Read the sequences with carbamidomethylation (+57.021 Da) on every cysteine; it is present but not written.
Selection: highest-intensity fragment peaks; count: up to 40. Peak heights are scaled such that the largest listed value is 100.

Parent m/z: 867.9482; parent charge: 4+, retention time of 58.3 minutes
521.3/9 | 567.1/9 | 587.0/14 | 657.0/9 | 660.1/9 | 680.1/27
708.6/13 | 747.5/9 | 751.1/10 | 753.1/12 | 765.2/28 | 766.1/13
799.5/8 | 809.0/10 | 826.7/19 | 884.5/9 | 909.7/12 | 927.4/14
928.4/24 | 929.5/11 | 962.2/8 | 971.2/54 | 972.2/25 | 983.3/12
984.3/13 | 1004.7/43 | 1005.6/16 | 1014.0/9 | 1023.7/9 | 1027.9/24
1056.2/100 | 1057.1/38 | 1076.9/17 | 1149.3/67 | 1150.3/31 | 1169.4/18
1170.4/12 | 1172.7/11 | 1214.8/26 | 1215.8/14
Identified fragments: 521.3 is b8 2+; 587.0 is b9 2+; 680.1 is y6; 765.2 is b6; 766.1 is b6 M+1; 826.7 is y14 2+; 909.7 is b15 2+; 927.4 is y16 2+; 928.4 is b7; 929.5 is b7 M+1; 971.2 is y17 2+; 983.3 is b16 2+; 1004.7 is y9; 1005.6 is y9 M+1; 1027.9 is y18 2+; 1056.2 is y19 2+; 1149.3 is y20 2+; 1169.4 is b19 2+; 1214.8 is y21 2+
Candidates, best first:
* LEEKKHYLMWGLSSDFWGEKPNLSYIIGK [99%]
PTMs: none; Monoisotopic mass: 3467.7588 Da; Matched intensity: 65%; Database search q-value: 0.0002; Taxon: Homo sapiens

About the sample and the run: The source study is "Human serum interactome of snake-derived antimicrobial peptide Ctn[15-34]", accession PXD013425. The sample was obtained from Homo sapiens. Digestion: trypsin. Acquisition details: instrument LTQ Orbitrap Velos, fragmentation CID. Expect fragment mass errors of up to 0.5 m/z.